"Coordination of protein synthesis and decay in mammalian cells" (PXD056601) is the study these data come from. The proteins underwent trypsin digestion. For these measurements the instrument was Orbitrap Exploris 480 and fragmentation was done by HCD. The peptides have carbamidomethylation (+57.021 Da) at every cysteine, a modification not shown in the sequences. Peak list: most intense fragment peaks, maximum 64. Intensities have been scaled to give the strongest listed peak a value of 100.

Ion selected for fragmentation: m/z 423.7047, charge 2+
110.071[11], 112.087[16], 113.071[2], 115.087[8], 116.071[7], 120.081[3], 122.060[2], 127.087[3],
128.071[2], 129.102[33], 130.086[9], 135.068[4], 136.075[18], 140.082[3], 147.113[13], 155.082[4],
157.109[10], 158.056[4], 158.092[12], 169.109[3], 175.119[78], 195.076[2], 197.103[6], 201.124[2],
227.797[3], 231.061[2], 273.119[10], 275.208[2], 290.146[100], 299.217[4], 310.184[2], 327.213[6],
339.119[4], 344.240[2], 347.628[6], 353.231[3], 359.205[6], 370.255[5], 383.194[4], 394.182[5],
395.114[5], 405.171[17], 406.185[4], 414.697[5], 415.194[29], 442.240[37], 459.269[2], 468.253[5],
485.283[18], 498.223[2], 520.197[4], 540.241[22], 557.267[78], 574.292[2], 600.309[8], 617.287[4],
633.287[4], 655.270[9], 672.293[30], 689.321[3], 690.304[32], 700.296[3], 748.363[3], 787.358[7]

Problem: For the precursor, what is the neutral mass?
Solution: (m/z − 1.00728) × 2 = 845.395 Da.

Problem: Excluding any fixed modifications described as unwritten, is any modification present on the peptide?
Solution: No reportable modification.

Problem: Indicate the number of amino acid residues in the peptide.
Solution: 7 amino acid residues.

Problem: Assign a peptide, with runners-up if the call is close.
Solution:
1. RGLDDDR (confidence 98%)

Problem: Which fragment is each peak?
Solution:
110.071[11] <none>, 112.087[16] <imm(R-NH3)>, 113.071[2] <none>, 115.087[8] <none>, 116.071[7] <none>, 120.081[3] <none>, 122.060[2] <none>, 127.087[3] <none>,
128.071[2] <none>, 129.102[33] <none>, 130.086[9] <none>, 135.068[4] <none>, 136.075[18] <none>, 140.082[3] <none>, 147.113[13] <none>, 155.082[4] <none>,
157.109[10] <y1-H2O>, 158.056[4] <none>, 158.092[12] <y1-NH3>, 169.109[3] <none>, 175.119[78] <y1>, 195.076[2] <none>, 197.103[6] <b2-NH3>, 201.124[2] <none>,
227.797[3] <none>, 231.061[2] <int DD>, 273.119[10] <y2-NH3>, 275.208[2] <none>, 290.146[100] <y2>, 299.217[4] <a3>, 310.184[2] <b3-NH3>, 327.213[6] <b3>,
339.119[4] <none>, 344.240[2] <none>, 347.628[6] <none>, 353.231[3] <none>, 359.205[6] <none>, 370.255[5] <none>, 383.194[4] <none>, 394.182[5] <none>,
395.114[5] <none>, 405.171[17] <y3>, 406.185[4] <none>, 414.697[5] <p-H2O^2>, 415.194[29] <p-NH3^2>, 442.240[37] <b4>, 459.269[2] <none>, 468.253[5] <none>,
485.283[18] <none>, 498.223[2] <none>, 520.197[4] <y4>, 540.241[22] <b5-NH3>, 557.267[78] <b5>, 574.292[2] <none>, 600.309[8] <none>, 617.287[4] <none>,
633.287[4] <y5>, 655.270[9] <b6-NH3>, 672.293[30] <b6>, 689.321[3] <none>, 690.304[32] <y6>, 700.296[3] <none>, 748.363[3] <none>, 787.358[7] <none>

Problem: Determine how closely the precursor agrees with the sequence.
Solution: Calculated m/z 423.7068 implies an error of -5.1 ppm.

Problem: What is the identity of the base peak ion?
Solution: That peak, m/z 290.146, is y2: the last 2 residues (DR), charge 1+.

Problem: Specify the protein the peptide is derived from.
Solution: Eukaryotic translation initiation factor 3 subunit A (Eif3a, P23116), residues 960 to 966.